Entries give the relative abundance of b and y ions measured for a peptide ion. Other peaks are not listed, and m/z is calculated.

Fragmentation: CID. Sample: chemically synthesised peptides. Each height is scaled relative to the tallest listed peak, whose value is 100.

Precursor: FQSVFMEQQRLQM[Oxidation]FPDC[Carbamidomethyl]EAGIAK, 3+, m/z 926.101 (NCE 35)
```
276.134 = 5.0 (b2)
331.234 = 0.3 (y3)
363.166 = 1.9 (b3)
388.255 = 1.7 (y4)
432.200 = 0.5 (y8++)
459.293 = 2.8 (y5)
462.235 = 1.5 (b4)
480.726 = 2.9 (y9++)
588.335 = 1.6 (y6)
609.303 = 0.8 (b5)
627.778 = 4.1 (y11++)
641.306 = 1.0 (b10++)
697.848 = 7.2 (b11++)
740.344 = 1.0 (b6)
748.350 = 8.8 (y13++)
748.366 = 8.8 (y7)
761.877 = 6.2 (b12++)
826.400 = 15.6 (y14++)
835.395 = 17.2 (b13++)
863.393 = 4.5 (y8)
869.386 = 4.6 (b7)
890.429 = 9.7 (y15++)
908.929 = 15.5 (b14++)
954.459 = 11.9 (y16++)
957.456 = 1.2 (b15++)
960.445 = 29.2 (y9)
997.445 = 2.7 (b8)
1107.514 = 10.4 (y10)
1125.503 = 3.9 (b9)
1158.035 = 68.6 (y19++)
1159.506 = 16.7 (b18++)
1251.085 = 100.0 (y21++)
1254.549 = 7.6 (y11)
1280.077 = 6.3 (b21++)
1281.604 = 3.5 (b10)
1315.114 = 0.9 (y22++)
1315.595 = 5.8 (b22++)
1382.608 = 2.6 (y12)
1394.688 = 3.6 (b11)
1495.692 = 1.1 (y13)
1522.747 = 2.7 (b12)
1651.793 = 0.2 (y14)
1669.782 = 0.5 (b13)
1816.851 = 1.7 (b14)
```

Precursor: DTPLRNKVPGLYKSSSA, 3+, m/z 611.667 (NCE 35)
```
177.087 = 0.1 (y2)
217.082 = 1.7 (b2)
240.127 = 0.5 (y5++)
264.119 = 0.2 (y3)
292.164 = 0.3 (b5++)
314.135 = 0.3 (b3)
378.200 = 0.1 (y7++)
413.233 = 1.5 (b7++)
427.219 = 0.9 (b4)
455.237 = 100.0 (y9++)
462.767 = 64.6 (b8++)
479.246 = 2.8 (y5)
504.772 = 10.7 (y10++)
511.293 = 2.4 (b9++)
539.804 = 16.5 (b10++)
583.320 = 2.2 (b5)
596.346 = 3.2 (b11++)
625.841 = 0.6 (y12++)
642.309 = 7.1 (y6)
677.878 = 1.7 (b12++)
697.363 = 0.9 (b6)
703.891 = 0.6 (y13++)
741.925 = 1.0 (b13++)
755.393 = 3.8 (y7)
760.433 = 1.3 (y14++)
785.441 = 2.0 (b14++)
808.960 = 8.8 (y15++)
812.415 = 8.9 (y8)
825.458 = 12.9 (b7)
828.957 = 1.2 (b15++)
909.468 = 73.4 (y9)
924.526 = 34.8 (b8)
1008.536 = 1.7 (y10)
1021.579 = 0.1 (b9)
1136.631 = 0.1 (y11)
1250.674 = 0.1 (y12)
```

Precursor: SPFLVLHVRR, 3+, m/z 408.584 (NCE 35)
```
166.114 = 5.3 (y2++)
175.119 = 1.5 (y1)
185.092 = 6.9 (b2)
284.177 = 2.1 (y4++)
331.220 = 0.7 (y2)
332.160 = 3.7 (b3)
340.719 = 5.3 (y5++)
390.254 = 42.1 (y6++)
397.732 = 0.8 (b7++)
430.288 = 0.4 (y3)
445.245 = 2.3 (b4)
446.796 = 20.2 (y7++)
447.266 = 14.3 (b8++)
520.330 = 100.0 (y8++)
525.316 = 2.1 (b9++)
544.313 = 0.8 (b5)
568.856 = 7.7 (y9++)
657.397 = 0.4 (b6)
680.431 = 0.1 (y5)
794.456 = 0.1 (b7)
892.584 = 0.1 (y7)
```

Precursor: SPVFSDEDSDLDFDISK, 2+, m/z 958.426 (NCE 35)
```
284.160 = 10.6 (b3)
347.229 = 10.9 (y3)
431.229 = 18.7 (b4)
462.256 = 13.2 (y4)
476.735 = 2.5 (y8++)
518.261 = 6.6 (b5)
609.324 = 29.6 (y5)
633.288 = 13.5 (b6)
642.286 = 0.7 (y11++)
699.799 = 9.4 (y12++)
724.351 = 33.4 (y6)
743.315 = 12.2 (y13++)
762.330 = 9.0 (b7)
816.849 = 11.2 (y14++)
837.435 = 31.1 (y7)
866.383 = 35.0 (y15++)
877.357 = 45.2 (b8)
914.910 = 30.9 (y16++)
952.462 = 4.3 (y8)
1039.494 = 61.4 (y9)
1079.416 = 28.9 (b10)
1154.521 = 59.9 (y10)
1192.500 = 15.3 (b11)
1283.564 = 45.6 (y11)
1307.527 = 29.8 (b12)
1398.591 = 52.1 (y12)
1454.596 = 10.0 (b13)
1485.623 = 100.0 (y13)
1569.623 = 20.7 (b14)
1632.691 = 72.7 (y14)
1682.707 = 23.9 (b15)
1731.760 = 15.1 (y15)
1769.739 = 6.9 (b16)
```

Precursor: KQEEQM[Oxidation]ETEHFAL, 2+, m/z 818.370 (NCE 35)
```
257.161 = 1.8 (b2)
350.207 = 1.1 (y3)
359.182 = 0.4 (y6++)
386.203 = 2.1 (b3)
423.703 = 0.1 (y7++)
460.195 = 0.4 (b7++)
487.266 = 7.6 (y4)
497.221 = 2.4 (y8++)
510.719 = 0.4 (b8++)
515.246 = 4.8 (b4)
561.250 = 0.5 (y9++)
575.240 = 0.6 (b9++)
616.309 = 3.4 (y5)
625.772 = 1.5 (y10++)
643.305 = 1.5 (b5)
643.770 = 52.6 (b10++)
690.293 = 1.8 (y11++)
717.304 = 47.3 (b11++)
717.357 = 47.3 (y6)
752.822 = 100.0 (b12++)
754.322 = 11.0 (y12++)
790.340 = 3.3 (b6)
846.399 = 2.9 (y7)
919.383 = 5.6 (b7)
993.435 = 4.4 (y8)
1020.430 = 3.8 (b8)
1121.493 = 3.0 (y9)
1149.473 = 17.4 (b9)
1250.536 = 3.5 (y10)
1286.532 = 6.4 (b10)
1379.578 = 4.4 (y11)
1433.600 = 0.1 (b11)
1504.637 = 0.1 (b12)
1507.637 = 2.2 (y12)
```

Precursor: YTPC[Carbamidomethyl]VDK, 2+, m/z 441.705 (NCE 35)
```
147.113 = 0.6 (y1)
261.123 = 0.1 (y4++)
262.140 = 0.5 (y2)
265.118 = 51.5 (b2)
309.649 = 17.3 (y5++)
360.173 = 0.6 (y6++)
361.208 = 0.4 (y3)
362.171 = 0.2 (b3)
521.239 = 0.7 (y4)
522.202 = 0.3 (b4)
618.292 = 100.0 (y5)
621.270 = 0.4 (b5)
719.339 = 1.5 (y6)
736.297 = 0.9 (b6)
```

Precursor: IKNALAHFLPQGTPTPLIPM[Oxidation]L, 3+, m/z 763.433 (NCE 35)
```
242.186 = 0.3 (b2)
279.137 = 0.5 (y2)
306.197 = 0.1 (b6++)
356.229 = 0.6 (b3)
376.190 = 17.8 (y3)
427.266 = 0.2 (b4)
448.261 = 0.3 (b8++)
489.274 = 0.7 (y4)
504.803 = 1.3 (b9++)
540.350 = 0.7 (b5)
553.329 = 0.8 (b10++)
602.358 = 0.9 (y5)
611.388 = 0.8 (b6)
617.359 = 1.1 (b11++)
696.393 = 3.4 (b13++)
699.411 = 3.2 (y6)
748.446 = 7.0 (b7)
795.444 = 2.1 (b15++)
800.459 = 0.8 (y7)
839.455 = 1.6 (y15++)
897.511 = 2.1 (y8)
900.512 = 3.5 (b17++)
931.516 = 0.5 (y17++)
957.054 = 100.0 (b18++)
967.034 = 1.2 (y18++)
998.559 = 0.6 (y9)
1005.580 = 1.4 (b19++)
1008.599 = 0.8 (b9)
1055.581 = 1.2 (y10)
1079.098 = 3.6 (b20++)
1088.103 = 0.8 (y20++)
1105.652 = 0.4 (b10)
1183.639 = 0.9 (y11)
1233.710 = 0.2 (b11)
1280.692 = 0.8 (y12)
1290.732 = 0.1 (b12)
1391.779 = 0.1 (b13)
1393.776 = 0.2 (y13)
1589.880 = 0.1 (b15)
1862.024 = 0.1 (y17)
```

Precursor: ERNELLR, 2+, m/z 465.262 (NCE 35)
```
175.119 = 31.4 (y1)
265.122 = 1.9 (b4++)
265.668 = 1.9 (y4++)
286.151 = 6.3 (b2)
288.203 = 11.2 (y2)
321.664 = 5.0 (b5++)
322.690 = 4.2 (y5++)
378.206 = 4.1 (b6++)
400.741 = 100.0 (y6++)
401.287 = 53.1 (y3)
529.237 = 19.8 (b4)
530.330 = 15.0 (y4)
642.321 = 16.2 (b5)
644.373 = 22.0 (y5)
755.405 = 32.9 (b6)
800.474 = 8.5 (y6)
```

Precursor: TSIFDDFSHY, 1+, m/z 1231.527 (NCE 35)
```
406.172 = 13.1 (y3)
449.239 = 1.1 (b4)
553.241 = 29.5 (y4)
564.266 = 2.8 (b5)
668.267 = 38.6 (y5)
679.293 = 6.9 (b6)
783.294 = 22.1 (y6)
826.362 = 7.4 (b7)
913.394 = 9.4 (b8)
930.363 = 39.9 (y7)
1043.447 = 22.7 (y8)
1050.453 = 100.0 (b9)
1130.479 = 4.7 (y9)
```

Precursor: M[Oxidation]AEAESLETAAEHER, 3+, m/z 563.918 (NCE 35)
```
175.119 = 1.1 (y1)
219.080 = 11.0 (b2)
221.114 = 0.8 (y3++)
304.162 = 2.1 (y2)
321.154 = 1.5 (y5++)
348.122 = 10.6 (b3)
356.672 = 2.0 (y6++)
407.196 = 8.3 (y7++)
419.159 = 3.1 (b4)
441.220 = 5.4 (y3)
471.717 = 6.3 (y8++)
528.259 = 8.7 (y9++)
548.202 = 3.1 (b5)
570.263 = 3.5 (y4)
571.775 = 13.8 (y10++)
635.234 = 1.3 (b6)
636.297 = 26.2 (y11++)
641.300 = 10.3 (y5)
671.815 = 88.7 (y12++)
693.796 = 1.5 (b13++)
712.337 = 5.2 (y6)
736.337 = 100.0 (y13++)
748.318 = 1.2 (b7)
758.317 = 2.1 (b14++)
771.855 = 25.5 (y14++)
813.385 = 7.2 (y7)
877.361 = 1.8 (b8)
942.428 = 3.0 (y8)
978.408 = 0.5 (b9)
1049.446 = 0.2 (b10)
1055.512 = 0.4 (y9)
1120.483 = 0.3 (b11)
1142.544 = 0.4 (y10)
1249.525 = 0.1 (b12)
1271.586 = 0.1 (y11)
```

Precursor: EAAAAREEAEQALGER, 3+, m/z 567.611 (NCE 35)
```
175.119 = 3.3 (y1)
181.095 = 0.1 (y3++)
201.087 = 3.5 (b2)
237.637 = 0.6 (y4++)
272.124 = 1.4 (b3)
273.156 = 1.9 (y5++)
304.162 = 8.3 (y2)
337.185 = 10.4 (y6++)
343.161 = 2.2 (b4)
350.175 = 0.5 (b7++)
361.183 = 100.0 (y3)
401.706 = 7.0 (y7++)
414.198 = 0.5 (b5)
414.696 = 5.7 (b8++)
437.225 = 5.8 (y8++)
450.215 = 2.2 (b9++)
474.267 = 74.1 (y4)
501.746 = 2.9 (y9++)
514.736 = 10.1 (b10++)
545.304 = 53.1 (y5)
566.267 = 0.1 (y10++)
570.299 = 0.5 (b6)
578.765 = 3.9 (b11++)
614.284 = 29.1 (b12++)
644.318 = 15.5 (y11++)
670.826 = 19.0 (b13++)
673.363 = 27.6 (y6)
679.837 = 26.6 (y12++)
699.336 = 4.2 (b14++)
699.342 = 4.2 (b7)
715.355 = 8.4 (y13++)
750.874 = 26.1 (y14++)
763.858 = 2.8 (b15++)
786.392 = 4.0 (y15++)
802.405 = 9.3 (y7)
828.385 = 1.2 (b8)
873.442 = 3.7 (y8)
899.422 = 1.2 (b9)
1002.485 = 0.1 (y9)
1028.464 = 1.2 (b10)
1156.523 = 0.1 (b11)
1227.560 = 0.1 (b12)
```

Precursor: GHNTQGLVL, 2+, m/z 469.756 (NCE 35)
```
132.102 = 0.1 (y1)
195.088 = 0.2 (b2)
231.170 = 15.8 (y2)
269.622 = 0.1 (b5++)
298.133 = 0.1 (b6++)
309.131 = 0.2 (b3)
344.254 = 0.4 (y3)
354.675 = 4.1 (b7++)
401.276 = 1.7 (y4)
404.209 = 100.0 (b8++)
410.178 = 0.7 (b4)
441.246 = 0.8 (y8++)
529.334 = 0.4 (y5)
538.237 = 2.8 (b5)
595.258 = 0.7 (b6)
630.382 = 0.1 (y6)
708.342 = 27.2 (b7)
744.425 = 0.2 (y7)
807.411 = 15.2 (b8)
```

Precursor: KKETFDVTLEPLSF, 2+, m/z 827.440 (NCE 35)
```
253.118 = 3.6 (y2)
257.197 = 0.5 (b2)
366.202 = 1.2 (y3)
386.240 = 0.8 (b3)
463.255 = 47.8 (y4)
475.253 = 0.6 (b8++)
487.287 = 0.7 (b4)
592.298 = 6.4 (y5)
596.316 = 1.5 (b10++)
634.356 = 5.6 (b5)
644.843 = 6.0 (b11++)
701.385 = 31.3 (b12++)
705.382 = 1.9 (y6)
744.901 = 46.7 (b13++)
749.383 = 12.9 (b6)
763.393 = 0.6 (y13++)
806.429 = 9.7 (y7)
848.451 = 24.0 (b7)
905.498 = 6.4 (y8)
949.499 = 7.8 (b8)
1020.525 = 1.1 (y9)
1062.583 = 23.4 (b9)
1167.593 = 0.4 (y10)
1191.626 = 100.0 (b10)
1268.641 = 0.7 (y11)
1288.678 = 0.5 (b11)
1397.683 = 0.8 (y12)
1401.762 = 3.8 (b12)
1488.794 = 0.2 (b13)
1525.778 = 1.7 (y13)
```

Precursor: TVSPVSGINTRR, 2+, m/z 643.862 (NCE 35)
```
201.123 = 7.8 (b2)
288.155 = 14.7 (b3)
331.220 = 3.5 (y2)
385.208 = 7.3 (b4)
402.228 = 9.5 (y7++)
432.268 = 25.4 (y3)
484.277 = 5.6 (b5)
500.288 = 47.6 (y9++)
543.804 = 100.0 (y10++)
546.311 = 6.8 (y4)
571.309 = 6.6 (b6)
593.339 = 18.5 (y11++)
628.330 = 36.0 (b7)
659.395 = 8.3 (y5)
716.416 = 5.2 (y6)
741.414 = 3.2 (b8)
803.448 = 9.1 (y7)
855.457 = 2.4 (b9)
902.517 = 6.3 (y8)
956.505 = 2.2 (b10)
999.569 = 6.3 (y9)
1086.601 = 9.2 (y10)
1112.606 = 34.3 (b11)
```